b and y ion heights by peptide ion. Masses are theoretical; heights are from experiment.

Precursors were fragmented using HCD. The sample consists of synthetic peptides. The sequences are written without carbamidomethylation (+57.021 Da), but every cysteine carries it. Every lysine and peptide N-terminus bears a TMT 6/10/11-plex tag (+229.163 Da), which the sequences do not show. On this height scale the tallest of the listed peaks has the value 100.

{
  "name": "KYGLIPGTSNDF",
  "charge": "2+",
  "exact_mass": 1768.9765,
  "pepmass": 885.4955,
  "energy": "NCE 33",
  "mz": [166.086, 281.113, 395.156, 482.188, 565.871, 587.428, 594.381, 644.905, 688.421, 737.310, 745.443, 750.491, 802.956, 807.513, 850.394, 920.597, 1033.681, 1187.755],
  "I": [9, 9, 5, 3, 3, 31, 15, 15, 5, 78, 8, 11, 17, 30, 3, 100, 91, 3],
  "annotation": ["y1", "y2", "y3", "y4", "b6^2", "b1", "b7^2", "b8^2", "b9^2", "y7", "b10^2", "b2", "b11^2", "b3", "y8", "b4", "b5", "b7"]
}

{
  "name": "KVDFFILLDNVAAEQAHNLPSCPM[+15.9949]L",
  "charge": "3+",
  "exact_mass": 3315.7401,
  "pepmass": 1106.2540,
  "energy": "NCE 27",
  "mz": [279.137, 376.190, 401.265, 536.221, 548.334, 587.428, 604.876, 661.418, 686.497, 717.960, 720.305, 775.473, 801.523, 832.495, 882.029, 917.548, 953.066, 1017.587, 1081.617, 1084.491, 1155.529, 1185.665, 1208.744, 1242.686, 1283.587, 1299.228, 1321.828, 1391.271, 1412.630, 1471.286, 1483.667, 1549.939, 1554.704],
  "I": [4, 100, 6, 13, 3, 2, 15, 24, 2, 12, 53, 26, 6, 33, 34, 21, 8, 8, 3, 4, 3, 5, 5, 17, 3, 57, 3, 5, 3, 10, 4, 3, 5],
  "annotation": ["y2", "y3", "b3^2", "y4", "b5^2", "b1", "b6^2", "b7^2", "b2", "b8^2", "y6", "b9^2", "b3", "b10^2", "b11^2", "b12^2", "b13^2", "b14^2", "b15^2", "y9", "y10", "b17^2", "b6", "b18^2", "y11", "b19^2", "b7", "b21^2", "y12", "b22^2", "y13", "b9", "y14"]
}

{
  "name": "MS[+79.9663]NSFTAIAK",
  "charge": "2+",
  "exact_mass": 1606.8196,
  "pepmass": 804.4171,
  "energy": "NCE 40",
  "mz": [361.211, 376.276, 447.313, 560.397, 631.434, 732.482, 966.582, 1080.625],
  "I": [57, 100, 94, 43, 40, 25, 10, 7],
  "annotation": ["b1", "y1", "y2", "y3", "y4", "y5", "y7", "y8"]
}

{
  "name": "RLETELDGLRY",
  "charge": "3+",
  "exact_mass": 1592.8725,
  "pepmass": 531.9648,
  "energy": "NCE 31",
  "mz": [182.081, 193.639, 314.703, 338.182, 365.226, 429.748, 486.290, 508.288, 543.803, 572.314, 623.315, 628.856, 736.399, 865.441, 966.489, 1143.621],
  "I": [7, 4, 17, 2, 4, 22, 8, 59, 100, 44, 33, 18, 27, 9, 13, 4],
  "annotation": ["y1", "b1^2", "b3^2", "y2", "b4^2", "b5^2", "b6^2", "y4", "b7^2", "b8^2", "y5", "b9^2", "y6", "y7", "y8", "b8"]
}

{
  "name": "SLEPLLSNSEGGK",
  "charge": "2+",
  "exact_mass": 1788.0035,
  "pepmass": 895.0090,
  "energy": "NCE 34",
  "mz": [317.202, 376.276, 430.286, 433.297, 490.319, 559.329, 615.848, 619.361, 656.382, 706.393, 769.466, 820.436, 882.550, 907.468, 969.582, 1020.552, 1230.689, 1299.699, 1359.732],
  "I": [25, 12, 25, 8, 29, 100, 4, 8, 8, 12, 21, 12, 17, 38, 4, 12, 58, 4, 8],
  "annotation": ["b1", "y1", "b2", "y2", "y3", "b3", "y10^2", "y4", "b4", "y5", "b5", "y6", "b6", "y7", "b7", "y8", "y10", "b10", "y11"]
}

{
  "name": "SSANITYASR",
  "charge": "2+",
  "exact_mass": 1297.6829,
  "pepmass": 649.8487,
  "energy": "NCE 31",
  "mz": [175.119, 317.202, 589.314, 702.398, 803.446, 982.495],
  "I": [100, 50, 100, 100, 100, 50],
  "annotation": ["y1", "b1", "b4", "b5", "b6", "y9"]
}